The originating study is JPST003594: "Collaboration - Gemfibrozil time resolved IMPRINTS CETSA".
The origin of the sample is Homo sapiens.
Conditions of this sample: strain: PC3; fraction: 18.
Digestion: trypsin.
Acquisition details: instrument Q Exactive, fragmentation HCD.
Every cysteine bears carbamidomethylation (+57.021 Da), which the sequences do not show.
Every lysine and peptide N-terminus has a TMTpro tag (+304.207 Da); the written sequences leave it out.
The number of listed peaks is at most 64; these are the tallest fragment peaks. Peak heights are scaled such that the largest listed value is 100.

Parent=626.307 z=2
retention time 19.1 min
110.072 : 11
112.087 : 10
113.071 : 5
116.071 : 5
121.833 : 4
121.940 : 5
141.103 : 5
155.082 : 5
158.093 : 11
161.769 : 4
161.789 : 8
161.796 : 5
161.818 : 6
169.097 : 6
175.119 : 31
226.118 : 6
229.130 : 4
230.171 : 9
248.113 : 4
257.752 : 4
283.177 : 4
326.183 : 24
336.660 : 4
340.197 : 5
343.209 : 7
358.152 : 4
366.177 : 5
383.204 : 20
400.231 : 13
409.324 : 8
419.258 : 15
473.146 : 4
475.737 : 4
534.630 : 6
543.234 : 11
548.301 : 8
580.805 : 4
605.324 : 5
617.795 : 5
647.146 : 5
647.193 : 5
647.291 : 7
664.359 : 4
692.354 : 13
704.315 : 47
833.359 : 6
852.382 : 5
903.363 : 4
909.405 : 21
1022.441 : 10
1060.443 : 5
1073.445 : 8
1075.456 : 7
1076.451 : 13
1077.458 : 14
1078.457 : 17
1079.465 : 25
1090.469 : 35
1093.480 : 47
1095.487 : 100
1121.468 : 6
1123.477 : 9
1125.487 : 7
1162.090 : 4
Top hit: NEGSCGPAR
How sure: 99%
PTMs: only the fixed ones
Intensity explained: 38%
Backbone bonds with an ion: 7 of 8
Organism: Homo sapiens
Residues whose order the peaks leave open: P7-A8
Annotated peaks:
| m/z | ion |
|---|---|
| 175.119 | y_1 |
| 343.209 | y_3 |
| 400.231 | y_4 |
| 647.291 | y_6 |
| 704.315 | y_7 |
| 833.359 | y_8 |
| 419.258 | b_1 |
| 548.301 | b_2 |
| 605.324 | b_3 |
| 692.354 | b_4 |
| 852.382 | b_5 |
| 909.405 | b_6 |
| 158.093 | y_1-17 |
| 229.130 | y_2-17 |
| 326.183 | y_3-17 |
| 383.204 | y_4-17 |
| 543.234 | y_5-17 |
| 664.359 | a_4 |
| 617.795 | prec-17^2 |
| 226.118 | GPA internal |
| 112.087 | R-17 immonium |